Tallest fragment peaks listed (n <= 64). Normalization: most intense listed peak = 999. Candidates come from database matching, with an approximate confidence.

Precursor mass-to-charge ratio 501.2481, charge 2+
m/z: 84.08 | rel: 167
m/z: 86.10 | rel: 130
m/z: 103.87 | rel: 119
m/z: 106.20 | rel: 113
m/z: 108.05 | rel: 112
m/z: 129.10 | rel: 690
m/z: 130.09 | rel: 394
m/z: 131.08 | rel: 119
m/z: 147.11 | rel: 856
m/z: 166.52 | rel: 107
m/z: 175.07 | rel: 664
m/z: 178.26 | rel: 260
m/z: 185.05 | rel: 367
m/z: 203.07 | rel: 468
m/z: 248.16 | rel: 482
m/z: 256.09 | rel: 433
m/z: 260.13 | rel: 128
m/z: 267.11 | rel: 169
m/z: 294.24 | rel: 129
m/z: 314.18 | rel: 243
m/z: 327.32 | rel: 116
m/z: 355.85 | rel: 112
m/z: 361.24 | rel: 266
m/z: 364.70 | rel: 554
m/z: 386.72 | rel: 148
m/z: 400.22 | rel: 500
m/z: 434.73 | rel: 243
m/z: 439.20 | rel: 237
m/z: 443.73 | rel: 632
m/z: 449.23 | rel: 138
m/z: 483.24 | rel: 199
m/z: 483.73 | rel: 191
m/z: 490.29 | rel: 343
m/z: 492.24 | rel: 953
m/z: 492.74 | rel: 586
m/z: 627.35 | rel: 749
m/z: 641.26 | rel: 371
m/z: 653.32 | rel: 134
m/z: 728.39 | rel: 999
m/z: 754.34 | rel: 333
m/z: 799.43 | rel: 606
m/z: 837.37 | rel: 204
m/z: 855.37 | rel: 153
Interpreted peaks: 84.08: imm. K-NH3, 86.10: imm. L/I, 129.10: y1-H2O, 130.09: y1-NH3, 147.11: y1, 175.07: a2, 185.05: b2-H2O, 203.07: b2, 248.16: y2, 256.09: b3-H2O, 267.11: int(HE), 314.18: y5 2+, 361.24: y3, 364.70: y6 2+, 400.22: y7 2+, 434.73: y8-H2O 2+, 439.20: int(ATHE), 443.73: y8 2+, 490.29: y4, 492.24: parent-H2O 2+, 492.74: parent-NH3 2+, 627.35: y5, 641.26: b6, 728.39: y6, 754.34: b7, 799.43: y7, 837.37: b8-H2O, 855.37: b8
Proposed sequence: DSATHELTK
Conf.: almost certain
Other possibilities: none close
Molecular formula: C41H68N12O17
Calculated monoisotopic mass: 1000.4825 Da
Explained intensity: 86%
Bonds covered: 8 of 8
Measured neutral mass: 1000.482 Da
Residues the ladder does not order: none

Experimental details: Sample conditions: organism: Saccharomyces cerevisiae. Digestion of the proteins employed trypsin. Fragmentation was done with HCD.